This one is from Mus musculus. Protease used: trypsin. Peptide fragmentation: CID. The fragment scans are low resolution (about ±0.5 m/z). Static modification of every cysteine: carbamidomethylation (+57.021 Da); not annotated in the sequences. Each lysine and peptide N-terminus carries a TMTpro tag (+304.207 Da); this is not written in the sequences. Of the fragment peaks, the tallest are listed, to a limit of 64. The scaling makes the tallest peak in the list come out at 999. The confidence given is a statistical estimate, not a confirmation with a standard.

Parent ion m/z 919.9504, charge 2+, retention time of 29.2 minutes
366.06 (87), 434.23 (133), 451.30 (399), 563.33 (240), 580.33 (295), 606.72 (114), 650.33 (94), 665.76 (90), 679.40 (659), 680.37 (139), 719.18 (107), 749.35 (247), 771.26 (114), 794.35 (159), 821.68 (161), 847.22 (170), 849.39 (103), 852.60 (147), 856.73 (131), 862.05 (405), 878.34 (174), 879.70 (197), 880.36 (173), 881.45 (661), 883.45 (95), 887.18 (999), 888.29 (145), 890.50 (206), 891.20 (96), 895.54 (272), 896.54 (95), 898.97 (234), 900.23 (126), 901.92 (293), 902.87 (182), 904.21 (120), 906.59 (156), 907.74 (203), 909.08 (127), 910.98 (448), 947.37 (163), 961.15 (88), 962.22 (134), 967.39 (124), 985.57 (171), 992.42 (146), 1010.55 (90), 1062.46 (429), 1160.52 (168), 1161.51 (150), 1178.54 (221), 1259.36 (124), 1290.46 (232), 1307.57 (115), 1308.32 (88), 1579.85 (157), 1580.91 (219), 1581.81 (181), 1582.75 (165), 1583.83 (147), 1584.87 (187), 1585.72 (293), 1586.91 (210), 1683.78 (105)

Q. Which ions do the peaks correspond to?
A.
  451.30 y1
  580.33 y2
  679.40 y3
  794.35 y4
  434.23 b1
  650.33 b3
  749.35 b4
  878.34 b5
  1160.52 b7
  992.42 y6-H3PO4
  1178.54 y8-H3PO4
  1307.57 y9-H3PO4
  947.37 b6-H3PO4
  1062.46 b7-H3PO4
  563.33 b2 or y2-NH3
  910.98 precursor-H2O 2+
  680.37 y3 13C

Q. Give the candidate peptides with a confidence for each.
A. EESVES(+79.97)DVEK (confidence 95%)

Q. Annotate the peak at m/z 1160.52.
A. Ion: b7. m/z: 1160.52. Corresponds to the first 7 residues (EESVESD), charge 1+.